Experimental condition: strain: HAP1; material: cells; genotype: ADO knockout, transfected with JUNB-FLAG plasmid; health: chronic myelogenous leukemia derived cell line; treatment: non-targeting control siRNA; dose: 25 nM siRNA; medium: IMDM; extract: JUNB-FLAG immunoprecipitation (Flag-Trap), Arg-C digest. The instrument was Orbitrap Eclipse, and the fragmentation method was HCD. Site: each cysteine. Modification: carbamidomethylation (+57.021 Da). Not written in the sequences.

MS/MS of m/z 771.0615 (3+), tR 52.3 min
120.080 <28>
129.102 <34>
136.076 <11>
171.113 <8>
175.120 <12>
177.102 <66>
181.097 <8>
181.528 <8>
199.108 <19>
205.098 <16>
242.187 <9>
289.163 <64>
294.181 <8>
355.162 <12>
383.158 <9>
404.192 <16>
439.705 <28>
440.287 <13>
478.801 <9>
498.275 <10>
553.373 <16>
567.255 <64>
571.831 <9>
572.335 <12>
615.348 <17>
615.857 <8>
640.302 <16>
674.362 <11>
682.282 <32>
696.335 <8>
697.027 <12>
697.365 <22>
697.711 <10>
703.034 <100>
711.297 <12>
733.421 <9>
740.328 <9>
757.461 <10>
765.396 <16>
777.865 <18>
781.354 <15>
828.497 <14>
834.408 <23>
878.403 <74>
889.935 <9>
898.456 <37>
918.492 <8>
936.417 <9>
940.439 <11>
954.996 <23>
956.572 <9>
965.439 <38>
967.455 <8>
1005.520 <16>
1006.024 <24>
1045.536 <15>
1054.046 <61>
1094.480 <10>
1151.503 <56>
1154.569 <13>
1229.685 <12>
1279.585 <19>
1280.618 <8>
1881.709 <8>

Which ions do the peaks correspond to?
120.08	imm(F)
136.08	imm(Y)
171.11	int PT-CO
175.12	y1+
177.10	a2+
181.10	int PT-H2O
199.11	int PT
205.10	b2+
242.19	int IK
289.16	y3+
404.19	y4+
439.71	y8++
440.29	int PTIK
498.28	b5-H2O+
553.37	int PTIKI
567.26	y5+
572.34	b10-NH3++
640.30	y12++
682.28	y6+
703.03	y19+++
757.46	b7+
765.40	parent-NH3+++
777.87	y14++
781.35	y7+
834.41	y15++
878.40	y8+
889.94	y16-NH3++
898.46	y16++
955.00	y17++
965.44	y9+
1005.52	y18++
1006.02	y18++ iso1
1045.54	y19-NH3++
1054.05	y19++
1094.48	y10+
1151.50	y11+
1279.59	y12+

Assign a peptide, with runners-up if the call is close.
GFPTIKIFQKGESPVDYDGGR
Confidence: 0.99
Could also be: -